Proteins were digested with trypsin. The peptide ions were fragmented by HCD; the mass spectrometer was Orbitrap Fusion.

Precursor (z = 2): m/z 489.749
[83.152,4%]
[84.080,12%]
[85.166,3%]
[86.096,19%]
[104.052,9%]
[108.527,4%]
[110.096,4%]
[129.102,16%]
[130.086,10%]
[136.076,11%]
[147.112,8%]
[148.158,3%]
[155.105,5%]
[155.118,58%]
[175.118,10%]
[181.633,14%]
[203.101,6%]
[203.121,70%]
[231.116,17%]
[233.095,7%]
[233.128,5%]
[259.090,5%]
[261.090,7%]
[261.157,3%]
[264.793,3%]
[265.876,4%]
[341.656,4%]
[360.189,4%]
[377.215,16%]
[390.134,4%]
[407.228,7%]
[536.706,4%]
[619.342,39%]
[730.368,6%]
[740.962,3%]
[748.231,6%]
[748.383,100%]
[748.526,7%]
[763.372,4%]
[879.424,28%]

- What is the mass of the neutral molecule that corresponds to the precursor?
  977.483 Da [(m/z − 1.00728) × 2].

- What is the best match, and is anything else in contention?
  VMEEITTR (0.99)

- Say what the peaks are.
  748.38	y6
203.12	a2
619.34	y5
879.42	y7
86.10	imm(L/I)
231.12	b2
377.22	y3
175.12	y1
104.05	imm(M)
261.09	internal ME
233.10	internal ME-28
730.37	y6-18
203.10	internal TT
259.09	internal EE
390.13	internal MEE
360.19	y3-17